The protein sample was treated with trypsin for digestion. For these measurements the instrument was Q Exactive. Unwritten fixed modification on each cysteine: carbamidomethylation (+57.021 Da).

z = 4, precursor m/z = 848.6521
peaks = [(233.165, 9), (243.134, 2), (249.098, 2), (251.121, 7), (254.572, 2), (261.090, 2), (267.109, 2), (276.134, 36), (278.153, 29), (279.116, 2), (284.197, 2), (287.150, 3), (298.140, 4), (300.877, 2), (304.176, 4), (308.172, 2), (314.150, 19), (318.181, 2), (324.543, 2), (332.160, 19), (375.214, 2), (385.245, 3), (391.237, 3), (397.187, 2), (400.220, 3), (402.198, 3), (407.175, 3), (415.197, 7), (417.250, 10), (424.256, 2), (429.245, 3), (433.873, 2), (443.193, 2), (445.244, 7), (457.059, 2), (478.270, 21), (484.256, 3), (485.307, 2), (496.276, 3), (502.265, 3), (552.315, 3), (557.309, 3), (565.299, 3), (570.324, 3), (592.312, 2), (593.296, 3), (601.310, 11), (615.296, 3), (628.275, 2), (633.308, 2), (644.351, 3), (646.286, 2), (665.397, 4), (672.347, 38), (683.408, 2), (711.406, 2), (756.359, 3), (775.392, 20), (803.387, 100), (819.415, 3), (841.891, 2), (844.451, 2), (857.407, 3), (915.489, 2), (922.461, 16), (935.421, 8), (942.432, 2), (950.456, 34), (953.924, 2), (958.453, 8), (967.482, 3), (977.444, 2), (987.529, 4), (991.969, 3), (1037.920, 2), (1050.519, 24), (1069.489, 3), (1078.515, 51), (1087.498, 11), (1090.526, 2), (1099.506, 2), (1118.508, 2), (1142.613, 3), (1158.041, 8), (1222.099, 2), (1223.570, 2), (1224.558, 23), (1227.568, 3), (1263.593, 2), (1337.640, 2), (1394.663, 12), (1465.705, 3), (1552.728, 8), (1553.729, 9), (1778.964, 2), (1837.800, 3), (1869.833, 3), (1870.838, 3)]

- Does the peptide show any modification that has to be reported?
  Yes. The peptide carries the following: deamidation on N26.

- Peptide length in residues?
  Residues: 30.

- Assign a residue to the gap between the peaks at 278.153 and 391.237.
  The match is leucine or isoleucine (L/I): gap 113.084, residue mass 113.084.

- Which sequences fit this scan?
  FRAPEAMFQPSFLGMESAGIHETTYN[Deamidated]SIMK
Confidence: very strong

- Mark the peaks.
  249.10 = internal HE-18; 251.12 = internal MF-28; 261.09 = internal ME; 267.11 = internal HE; 276.13 = internal FQ; 278.15 = y(2); 279.12 = internal MF; 287.15 = b(2)-17; 298.14 = internal APE; 304.18 = b(2); 308.17 = internal GIH; 314.15 = internal PSF-18; 318.18 = internal FLG; 332.16 = internal PSF; 375.21 = b(3); 391.24 = y(3); 402.20 = b(7)^2; 407.18 = internal MFQ; 445.24 = internal PSFL; 478.27 = y(4); 502.27 = internal PSFLG; 593.30 = y(5); 601.31 = b(5); 633.31 = internal PSFLGM; 644.35 = a(6); 672.35 = b(6); 756.36 = y(6); 775.39 = a(7); 803.39 = b(7); 857.41 = y(7); 922.46 = a(8); 935.42 = y(17)^2; 950.46 = b(8); 958.45 = y(8); 991.97 = y(18)^2; 1050.52 = a(9); 1069.49 = y(9)-18; 1078.52 = b(9); 1087.50 = y(9); 1224.56 = y(10); 1337.64 = y(11); 1394.66 = y(12); 1465.71 = y(13); 1552.73 = y(14); 1553.73 = y(14)+i; 1869.83 = y(17); 1870.84 = y(17)+i